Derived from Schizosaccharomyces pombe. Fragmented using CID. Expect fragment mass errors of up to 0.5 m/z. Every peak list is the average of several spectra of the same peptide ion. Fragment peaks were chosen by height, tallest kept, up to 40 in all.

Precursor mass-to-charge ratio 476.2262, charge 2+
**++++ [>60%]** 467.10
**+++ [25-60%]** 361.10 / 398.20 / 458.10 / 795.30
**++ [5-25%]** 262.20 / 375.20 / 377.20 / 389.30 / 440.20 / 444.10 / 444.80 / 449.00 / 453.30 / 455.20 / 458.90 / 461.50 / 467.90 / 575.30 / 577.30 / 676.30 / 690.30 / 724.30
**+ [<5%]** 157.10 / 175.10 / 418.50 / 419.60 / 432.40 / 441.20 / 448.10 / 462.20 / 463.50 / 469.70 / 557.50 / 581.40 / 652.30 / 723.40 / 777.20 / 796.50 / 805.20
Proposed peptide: GVAM[+15.9949]SIDDK - 99%
Mods: oxidation on M4
Theoretical neutral mass: 950.4379 Da
Source protein: Twinfilin (twf1, O94399)
Position in protein: 173-181
Taxon: Schizosaccharomyces pombe
Residues whose order the peaks leave open: G1-V2, D8-K9
Fragment matches: b2 = 157.10, y2 = 262.20, b4 = 375.20, y3 = 377.20, y7²⁺ = 398.20, b5 = 462.20, prec-H2O²⁺ = 467.10, b6 = 575.30, y5 = 577.30, b7 = 690.30, y6 = 724.30, y7 = 795.30